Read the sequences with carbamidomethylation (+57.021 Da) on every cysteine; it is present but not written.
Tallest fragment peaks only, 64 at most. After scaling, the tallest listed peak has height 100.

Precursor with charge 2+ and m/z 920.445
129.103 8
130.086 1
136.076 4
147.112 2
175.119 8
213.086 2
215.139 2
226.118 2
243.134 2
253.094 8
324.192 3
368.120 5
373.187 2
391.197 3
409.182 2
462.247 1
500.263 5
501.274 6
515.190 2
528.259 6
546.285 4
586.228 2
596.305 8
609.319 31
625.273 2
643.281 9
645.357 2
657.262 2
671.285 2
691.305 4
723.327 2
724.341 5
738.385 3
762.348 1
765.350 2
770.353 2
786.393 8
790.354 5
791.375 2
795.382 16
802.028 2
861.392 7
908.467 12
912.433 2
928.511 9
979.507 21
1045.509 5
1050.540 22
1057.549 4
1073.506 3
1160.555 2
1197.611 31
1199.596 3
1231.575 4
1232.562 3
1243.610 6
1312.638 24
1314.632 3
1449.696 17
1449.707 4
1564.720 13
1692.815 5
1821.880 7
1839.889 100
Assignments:
y1: 175.119
y4: 462.247
y5: 609.319
y6: 724.341
y7: 795.382
y8: 908.467
y9: 979.507
y10: 1050.540
y11: 1197.611
y12: 1312.638
y13: 1449.696
y14: 1564.720
y15: 1692.815
b3: 391.197
b4: 528.259
b5: 643.281
b6: 790.354
b7: 861.392
b9: 1045.509
b11: 1231.575
b3-18: 373.187
b5-18: 625.273
a4: 500.263
a6: 762.348
parent: 1839.889
internal DH: 253.094
internal DHD: 368.120
internal DHDF: 515.190
b11 iso1: 1232.562
Best hit: FKDHDFAAIADFGMVR
ID confidence: near certain
Mods: none
Chemical formula: C84H122N22O23S
Calculated monoisotopic mass: 1838.8774 Da
Matched intensity: 75%
Order not shown by the fragments: G13-V15

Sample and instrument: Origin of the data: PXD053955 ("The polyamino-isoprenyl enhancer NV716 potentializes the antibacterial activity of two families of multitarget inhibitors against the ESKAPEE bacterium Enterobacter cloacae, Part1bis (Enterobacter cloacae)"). Source organism: Enterobacter cloacae. The sample: strain: ATCC 23355; material: cell lysate; extract: streptavidin enrichment of click-labelled proteins. Proteolysis: trypsin. Mass spectrometer used: Q Exactive Plus. Processing: isotope clusters collapsed and converted to charge 1; other peaks left as measured.